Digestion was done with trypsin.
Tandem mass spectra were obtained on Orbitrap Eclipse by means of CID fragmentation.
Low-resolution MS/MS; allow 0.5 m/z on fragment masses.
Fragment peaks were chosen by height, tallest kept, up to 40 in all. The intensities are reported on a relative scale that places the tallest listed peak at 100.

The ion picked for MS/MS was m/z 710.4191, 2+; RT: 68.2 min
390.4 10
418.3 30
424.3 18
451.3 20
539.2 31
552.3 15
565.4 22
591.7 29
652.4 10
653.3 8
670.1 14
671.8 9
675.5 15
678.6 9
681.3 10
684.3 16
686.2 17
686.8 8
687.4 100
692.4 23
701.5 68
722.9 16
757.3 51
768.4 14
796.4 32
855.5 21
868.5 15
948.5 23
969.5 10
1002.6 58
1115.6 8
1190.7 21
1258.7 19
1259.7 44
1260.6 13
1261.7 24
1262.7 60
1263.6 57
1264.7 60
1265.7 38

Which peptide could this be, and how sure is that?
[TMTpro]-LFSSETK[TMTpro]
P(correct): 0.99
Other candidates: none close

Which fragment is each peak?
y1 +K[TMTpro]	451.3
y2 +T	552.3
y3 +E	681.3
y4 +S	768.4
y5 +S	855.5
y6 +F	1002.6
b1 +[TMTpro]-L	418.3
b2 +F	565.4
b3 +S	652.4
b5 +SE	868.5
b6 +T	969.5
a1	390.4
prec-H2O^2+	701.5